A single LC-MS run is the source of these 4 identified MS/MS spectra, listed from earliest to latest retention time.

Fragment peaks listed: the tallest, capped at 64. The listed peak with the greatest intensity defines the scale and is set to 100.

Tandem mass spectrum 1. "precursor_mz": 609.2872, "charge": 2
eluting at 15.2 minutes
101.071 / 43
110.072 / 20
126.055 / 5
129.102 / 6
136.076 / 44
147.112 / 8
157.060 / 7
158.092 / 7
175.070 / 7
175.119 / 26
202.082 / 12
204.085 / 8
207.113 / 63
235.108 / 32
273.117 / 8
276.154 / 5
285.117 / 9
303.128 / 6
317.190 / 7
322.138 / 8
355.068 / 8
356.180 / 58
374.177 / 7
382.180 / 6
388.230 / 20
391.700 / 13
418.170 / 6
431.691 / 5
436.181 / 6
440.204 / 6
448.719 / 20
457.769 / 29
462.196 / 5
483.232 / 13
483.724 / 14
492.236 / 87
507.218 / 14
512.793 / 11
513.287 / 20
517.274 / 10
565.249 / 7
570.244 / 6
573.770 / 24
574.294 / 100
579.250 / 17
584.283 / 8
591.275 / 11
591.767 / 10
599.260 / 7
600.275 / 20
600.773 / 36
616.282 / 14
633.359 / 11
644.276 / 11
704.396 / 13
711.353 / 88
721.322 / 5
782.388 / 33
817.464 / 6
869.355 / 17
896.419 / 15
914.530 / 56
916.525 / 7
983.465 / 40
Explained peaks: y1 (175.119), y3 (317.190), y4 (388.230), y5 (517.274), y6 (574.294), y7 (711.353), y7^2 (356.180), y8 (782.388), y8^2 (391.700), y9^2 (448.719), y10 (983.465), y10^2 (492.236), y11^2 (573.770), b2 (235.108), b3 (322.138), b4 (436.181), b5 (507.218), b6 (644.276), y1-17 (158.092), y9-17^2 (440.204), y10-18^2 (483.232), y10-17^2 (483.724), y11-17^2 (565.249), b4-18 (418.170), a2 (207.113), a6 (616.282), precursor-18^2 (600.275), precursor-17^2 (600.773), internal SN (202.082), internal SNA (273.117), H immonium (110.072), Y immonium (136.076)
Candidates: {"AYSNAHGEAAAR": "99%"}

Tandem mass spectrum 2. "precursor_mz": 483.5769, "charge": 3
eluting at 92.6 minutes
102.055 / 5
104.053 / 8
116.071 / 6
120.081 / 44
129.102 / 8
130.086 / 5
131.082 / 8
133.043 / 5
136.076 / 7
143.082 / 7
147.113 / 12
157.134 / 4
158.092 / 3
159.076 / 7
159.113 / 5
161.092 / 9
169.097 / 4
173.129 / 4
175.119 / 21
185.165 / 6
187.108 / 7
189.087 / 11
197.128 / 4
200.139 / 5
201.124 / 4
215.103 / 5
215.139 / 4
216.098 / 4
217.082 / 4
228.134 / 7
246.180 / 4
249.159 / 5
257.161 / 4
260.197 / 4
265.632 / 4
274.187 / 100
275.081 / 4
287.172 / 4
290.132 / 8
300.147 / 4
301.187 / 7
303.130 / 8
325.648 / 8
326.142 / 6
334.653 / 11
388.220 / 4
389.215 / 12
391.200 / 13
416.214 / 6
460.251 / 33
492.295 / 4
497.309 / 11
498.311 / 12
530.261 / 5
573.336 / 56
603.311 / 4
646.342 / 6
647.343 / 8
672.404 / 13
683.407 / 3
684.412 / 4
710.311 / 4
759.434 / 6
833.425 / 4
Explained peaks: y1 (175.119), y2 (274.187), y3 (389.215), y4 (460.251), y5 (573.336), y5^2 (287.172), y6 (672.404), y7 (759.434), b2 (189.087), b3 (303.130), b4 (416.214), b5 (530.261), y1-17 (158.092), y2-17 (257.161), a2 (161.092), a4 (388.220), internal SV-28 (159.113), internal SV-18 (169.097), internal SV (187.108), internal NL-28 (200.139), internal DV (215.103), internal TN (216.098), internal NL (228.134), internal NC[Carbamidomethyl] (275.081), C(cam) immonium (133.043)
Candidates: {"STNLNC[Carbamidomethyl]SVIADVR": "99%"}

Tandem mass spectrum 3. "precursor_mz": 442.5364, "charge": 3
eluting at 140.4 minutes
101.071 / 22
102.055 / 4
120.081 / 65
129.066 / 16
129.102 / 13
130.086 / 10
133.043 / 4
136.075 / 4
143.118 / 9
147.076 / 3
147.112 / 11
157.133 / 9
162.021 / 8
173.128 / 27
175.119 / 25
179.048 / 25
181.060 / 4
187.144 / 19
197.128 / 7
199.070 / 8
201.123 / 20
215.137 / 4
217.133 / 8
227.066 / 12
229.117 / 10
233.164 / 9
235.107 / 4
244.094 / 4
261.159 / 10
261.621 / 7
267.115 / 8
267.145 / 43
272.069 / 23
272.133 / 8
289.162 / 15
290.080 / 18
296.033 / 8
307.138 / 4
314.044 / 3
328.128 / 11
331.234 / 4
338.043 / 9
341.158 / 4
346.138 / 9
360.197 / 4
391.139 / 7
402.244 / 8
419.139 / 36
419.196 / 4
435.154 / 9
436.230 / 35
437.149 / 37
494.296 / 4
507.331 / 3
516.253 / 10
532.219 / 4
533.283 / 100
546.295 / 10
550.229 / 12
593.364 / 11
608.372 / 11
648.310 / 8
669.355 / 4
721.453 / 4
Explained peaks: y1 (175.119), y2 (289.162), y3 (436.230), y4 (533.283), y4^2 (267.145), y5 (648.310), b2 (290.080), b3 (437.149), b4 (550.229), y2-17 (272.133), y4-17 (516.253), b2-18 (272.069), b3-18 (419.139), b4-18 (532.219), a1 (102.055), internal FL-28 (233.164), internal QD (244.094), internal FL (261.159), Q immonium (101.071), F immonium (120.081), C(cam) immonium (133.043)
Candidates: {"EC[Carbamidomethyl]FLQDPFNR": "99%"}

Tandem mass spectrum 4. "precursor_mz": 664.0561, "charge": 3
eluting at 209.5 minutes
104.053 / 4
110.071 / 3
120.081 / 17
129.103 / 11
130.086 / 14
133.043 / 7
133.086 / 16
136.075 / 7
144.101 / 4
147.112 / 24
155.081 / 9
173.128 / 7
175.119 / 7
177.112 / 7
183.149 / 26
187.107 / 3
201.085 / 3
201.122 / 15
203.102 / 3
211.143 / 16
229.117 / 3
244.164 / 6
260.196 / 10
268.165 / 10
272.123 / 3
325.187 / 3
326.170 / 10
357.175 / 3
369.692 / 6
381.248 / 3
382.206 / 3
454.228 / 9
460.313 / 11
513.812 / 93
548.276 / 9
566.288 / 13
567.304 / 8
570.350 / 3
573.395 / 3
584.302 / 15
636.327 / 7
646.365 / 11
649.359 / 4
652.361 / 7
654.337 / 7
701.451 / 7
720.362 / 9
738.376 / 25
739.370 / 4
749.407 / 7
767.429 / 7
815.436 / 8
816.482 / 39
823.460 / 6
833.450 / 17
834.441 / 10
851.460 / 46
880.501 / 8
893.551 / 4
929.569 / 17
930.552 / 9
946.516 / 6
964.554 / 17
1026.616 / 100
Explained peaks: y1 (147.112), y2 (260.196), y4 (460.313), y5 (573.395), y6 (701.451), y7 (816.482), y8 (929.569), y9 (1026.616), y9^2 (513.812), y10^2 (570.350), b2 (203.102), b4 (357.175), b7 (584.302), b9 (738.376), b10 (851.460), b11 (964.554), y1-18 (129.103), y1-17 (130.086), b7-18 (566.288), b9-18 (720.362), b10-18 (833.450), a10 (823.460), internal GP (155.081), internal LS-28 (173.128), internal LP-28 (183.149), internal LS (201.122), internal LP (211.143), internal LD (229.117), internal PGL (268.165), internal PVGA (325.187), internal PLD (326.170), internal PGLL (381.248), internal PLDQ (454.228)
Candidates: {"TTGPVGAPGLLPLDQLSLIK": "99%"}

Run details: This sample is of Homo sapiens origin. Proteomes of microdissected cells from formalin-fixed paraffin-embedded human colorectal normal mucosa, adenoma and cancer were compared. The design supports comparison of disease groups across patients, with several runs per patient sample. Sample conditions: material: colorectal tissue, microdissected cells (FFPE); clinical group: adenoma. Protease: trypsin. Frag. method: HCD.